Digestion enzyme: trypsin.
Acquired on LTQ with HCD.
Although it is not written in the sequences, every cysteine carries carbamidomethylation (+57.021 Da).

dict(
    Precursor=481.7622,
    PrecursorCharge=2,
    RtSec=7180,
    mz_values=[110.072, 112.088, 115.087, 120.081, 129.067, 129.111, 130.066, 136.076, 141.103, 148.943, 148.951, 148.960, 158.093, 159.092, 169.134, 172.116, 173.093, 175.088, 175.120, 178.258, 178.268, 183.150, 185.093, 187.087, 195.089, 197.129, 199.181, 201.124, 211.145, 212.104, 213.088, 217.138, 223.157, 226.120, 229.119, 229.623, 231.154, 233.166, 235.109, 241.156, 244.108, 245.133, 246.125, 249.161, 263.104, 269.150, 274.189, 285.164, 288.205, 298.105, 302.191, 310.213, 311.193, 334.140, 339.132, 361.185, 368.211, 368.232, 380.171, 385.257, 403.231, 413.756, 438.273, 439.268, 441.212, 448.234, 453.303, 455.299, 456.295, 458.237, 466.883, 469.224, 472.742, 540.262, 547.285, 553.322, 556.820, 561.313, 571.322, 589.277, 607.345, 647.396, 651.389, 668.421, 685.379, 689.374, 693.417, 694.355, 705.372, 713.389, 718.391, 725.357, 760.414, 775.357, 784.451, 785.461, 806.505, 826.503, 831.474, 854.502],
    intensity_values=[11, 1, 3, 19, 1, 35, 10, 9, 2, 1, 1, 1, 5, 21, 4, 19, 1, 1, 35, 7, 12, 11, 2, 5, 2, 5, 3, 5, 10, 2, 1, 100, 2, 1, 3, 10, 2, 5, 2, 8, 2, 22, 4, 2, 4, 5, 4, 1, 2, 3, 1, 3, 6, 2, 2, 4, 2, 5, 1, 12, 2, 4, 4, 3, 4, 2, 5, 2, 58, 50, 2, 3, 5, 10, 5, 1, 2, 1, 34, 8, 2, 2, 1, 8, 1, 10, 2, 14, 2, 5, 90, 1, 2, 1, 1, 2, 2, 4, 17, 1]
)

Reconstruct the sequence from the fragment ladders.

Precursor (2+) at m/z 481.7622: neutral mass 961.510 Da.

y series, C-terminal end first, starting from the mass of water plus a proton (19.018):
y1 175.120: +156.102 = R
y2 288.205: +113.085 = L/I
y3 385.257: +97.052 = P
y4 456.295: +71.038 = A
y5 571.322: +115.027 = D
y6 718.391: +147.069 = F
y7 831.474: +113.083 = L/I
From the last y ion up to MH+: 131.04 = M

Peptide match MLFDAPLR; calc. mass 961.506 Da. These steps cannot tell L from I.

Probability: 0.99
Fragment assignments: R-NH3 immonium = 112.088; F immonium = 120.081; y1-NH3 = 158.093; y1 = 175.120; internal PL-CO = 183.150; internal PL = 211.145; a2 = 217.138; internal FD-CO = 235.109; b2 = 245.133; internal FD = 263.104; y2 = 288.205; internal FDA = 334.140; y3-NH3 = 368.232; y3 = 385.257; y4-NH3 = 439.268; y4 = 456.295; y5 = 571.322; y6 = 718.391; y7 = 831.474